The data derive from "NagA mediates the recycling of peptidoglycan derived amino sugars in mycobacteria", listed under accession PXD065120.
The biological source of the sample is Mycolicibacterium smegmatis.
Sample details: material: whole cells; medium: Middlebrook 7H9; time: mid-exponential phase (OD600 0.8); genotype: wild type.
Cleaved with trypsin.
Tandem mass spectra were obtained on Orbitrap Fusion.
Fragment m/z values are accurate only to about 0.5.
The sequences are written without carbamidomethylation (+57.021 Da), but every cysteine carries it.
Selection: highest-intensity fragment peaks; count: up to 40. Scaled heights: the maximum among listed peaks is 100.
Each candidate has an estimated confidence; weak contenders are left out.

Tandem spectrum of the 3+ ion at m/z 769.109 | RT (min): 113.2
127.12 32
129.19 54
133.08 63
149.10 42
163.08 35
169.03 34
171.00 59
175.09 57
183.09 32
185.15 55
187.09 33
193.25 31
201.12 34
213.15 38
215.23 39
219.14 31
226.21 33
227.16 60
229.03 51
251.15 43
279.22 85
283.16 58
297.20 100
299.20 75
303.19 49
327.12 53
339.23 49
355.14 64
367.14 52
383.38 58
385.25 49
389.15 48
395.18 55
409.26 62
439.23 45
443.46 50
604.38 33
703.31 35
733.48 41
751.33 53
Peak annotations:
* 604.38 = y6
* 703.31 = y7
* 171.00 = b2
* 299.20 = b3
ID: LGQLLVEHKADLATLVTVEAGK
Confidence in the match: 0.60
Next best: anything else, probability 0.40
Measured neutral mass: 2304.305 Da